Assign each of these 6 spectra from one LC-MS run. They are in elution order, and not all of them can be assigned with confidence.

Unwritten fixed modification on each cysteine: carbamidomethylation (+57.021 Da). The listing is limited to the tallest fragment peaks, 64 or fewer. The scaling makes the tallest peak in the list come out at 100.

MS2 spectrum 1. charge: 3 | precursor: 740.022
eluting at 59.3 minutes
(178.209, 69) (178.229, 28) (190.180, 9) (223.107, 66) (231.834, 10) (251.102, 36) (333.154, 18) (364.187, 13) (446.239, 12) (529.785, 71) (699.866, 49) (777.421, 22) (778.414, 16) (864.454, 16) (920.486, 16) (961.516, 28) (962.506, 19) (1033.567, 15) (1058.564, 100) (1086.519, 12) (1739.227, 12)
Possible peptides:
- SYLMTNYESAPPSPQYK(gg)K 85%
- SYLMTNYESAPPSPQYKK(gg) 5%
Too few site-determining ions to place the modification firmly.
Peaks accounted for under the best match:
a2 223.107
b2 251.102
b3 364.187
y8++ 529.785
y5 777.421
y6 864.454
y7 961.516
y8 1058.564

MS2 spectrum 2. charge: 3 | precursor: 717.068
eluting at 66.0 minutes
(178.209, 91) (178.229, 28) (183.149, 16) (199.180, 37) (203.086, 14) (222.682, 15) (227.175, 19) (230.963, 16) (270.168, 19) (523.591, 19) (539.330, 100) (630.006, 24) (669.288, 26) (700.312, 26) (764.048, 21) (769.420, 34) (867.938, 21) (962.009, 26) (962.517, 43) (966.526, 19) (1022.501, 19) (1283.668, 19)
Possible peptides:
- LLPLTK(gg)SPVESTTEPPAVR 60%
- something unlisted 40%
Peaks accounted for:
a2 199.180
b2 227.175
y5++ 270.168
y5 539.330
y7 769.420
y17++ 962.009
y17++ isotope 962.517

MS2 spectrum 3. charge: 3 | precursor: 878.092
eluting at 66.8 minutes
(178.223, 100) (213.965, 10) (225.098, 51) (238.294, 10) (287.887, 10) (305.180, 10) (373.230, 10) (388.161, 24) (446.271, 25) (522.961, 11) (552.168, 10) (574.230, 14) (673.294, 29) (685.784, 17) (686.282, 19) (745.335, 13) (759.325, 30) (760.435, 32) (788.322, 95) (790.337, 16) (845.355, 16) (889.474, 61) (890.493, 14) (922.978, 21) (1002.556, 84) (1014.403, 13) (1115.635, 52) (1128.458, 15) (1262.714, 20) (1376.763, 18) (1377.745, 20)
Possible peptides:
- SHYADVDPENQNFLLESNLGK(gg)K 99%
Peaks accounted for:
b2 225.098
b3 388.161
y3 446.271
b5 574.230
b6 673.294
b12++ 685.784
b12++ isotope 686.282
b13++ 759.325
y6 760.435
b7 788.322
y7 889.474
y15++ 922.978
y8 1002.556
y9 1115.635
b10 1128.458
y10 1262.714
y11 1376.763

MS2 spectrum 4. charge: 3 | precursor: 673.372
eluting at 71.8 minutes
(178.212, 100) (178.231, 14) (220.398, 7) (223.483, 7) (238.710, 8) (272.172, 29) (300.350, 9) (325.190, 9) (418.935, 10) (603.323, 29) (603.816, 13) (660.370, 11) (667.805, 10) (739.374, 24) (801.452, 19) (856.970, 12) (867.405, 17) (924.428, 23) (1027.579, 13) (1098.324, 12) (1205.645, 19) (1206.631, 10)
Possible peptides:
- HLHFTLVK(gg)DRNVATPR 60%
- something unlisted 40%
Peaks accounted for:
y2 272.172
b9++ 603.323
b9 1205.645

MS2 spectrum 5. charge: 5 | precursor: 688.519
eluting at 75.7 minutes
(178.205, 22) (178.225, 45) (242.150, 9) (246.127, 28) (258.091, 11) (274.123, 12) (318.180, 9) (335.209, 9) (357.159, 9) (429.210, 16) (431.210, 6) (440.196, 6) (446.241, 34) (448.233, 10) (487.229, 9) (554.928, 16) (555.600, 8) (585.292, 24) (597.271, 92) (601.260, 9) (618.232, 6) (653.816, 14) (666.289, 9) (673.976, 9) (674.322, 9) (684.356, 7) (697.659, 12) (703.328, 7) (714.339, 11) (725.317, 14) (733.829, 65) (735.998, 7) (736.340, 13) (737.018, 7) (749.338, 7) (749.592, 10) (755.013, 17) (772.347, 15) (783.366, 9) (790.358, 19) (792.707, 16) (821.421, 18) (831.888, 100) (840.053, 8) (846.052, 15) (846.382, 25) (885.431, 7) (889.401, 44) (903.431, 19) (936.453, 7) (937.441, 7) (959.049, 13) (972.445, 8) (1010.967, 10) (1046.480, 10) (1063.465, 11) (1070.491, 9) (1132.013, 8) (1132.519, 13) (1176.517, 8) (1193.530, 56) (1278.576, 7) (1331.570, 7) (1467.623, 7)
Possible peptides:
- FGIQPCSICLGDAK(gg)DPVCLPCDHVHCLR 99%
Peaks accounted for:
internal IQ 242.150
internal IC-CO 246.127
internal PC 258.091
internal IC 274.123
b3 318.180
internal PVC 357.159
b4-NH3 429.210
y3-NH3 431.210
b4 446.241
y3 448.233
y13+++ 554.928
y4 585.292
y9++ 597.271
y10++ 653.816
y15+++ 673.976
y5 684.356
y16+++ 697.659
b6 703.328
y11-NH3++ 725.317
y11++ 733.829
y17+++ 735.998
y18+++ 755.013
b7-H2O 772.347
y12++ 783.366
b7 790.358
y19+++ 792.707
y6 821.421
y13++ 831.888
y20+++ 846.052
y20+++ isotope 846.382
b8-H2O 885.431
y14++ 889.401
b8 903.431
y7 936.453
b16++ 937.441
b9 1063.465
y18++ 1132.013
y18++ isotope 1132.519
y9-NH3 1176.517
y9 1193.530
b12-NH3 1331.570

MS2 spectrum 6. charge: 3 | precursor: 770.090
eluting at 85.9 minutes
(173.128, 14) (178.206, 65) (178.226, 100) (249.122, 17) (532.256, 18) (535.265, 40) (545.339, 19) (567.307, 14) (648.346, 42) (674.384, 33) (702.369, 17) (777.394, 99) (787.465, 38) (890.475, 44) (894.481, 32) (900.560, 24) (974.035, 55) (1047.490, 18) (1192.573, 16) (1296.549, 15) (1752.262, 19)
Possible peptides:
- FTIPLSGYGGTSNLILEGVK(gg)K 80%
- FTIPLSGYGGTSNLILEGVKK(gg) 10%
Too few site-determining ions to place the modification firmly.
Peaks accounted for under the best match:
b2 249.122
y4 545.339
y5 674.384
y6 787.465
y7 900.560
y18++ 974.035

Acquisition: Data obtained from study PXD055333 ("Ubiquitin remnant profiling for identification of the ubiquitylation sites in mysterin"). The sample was prepared from Homo sapiens. The protein sample was treated with trypsin for digestion. Setup: Orbitrap Fusion Lumos, HCD.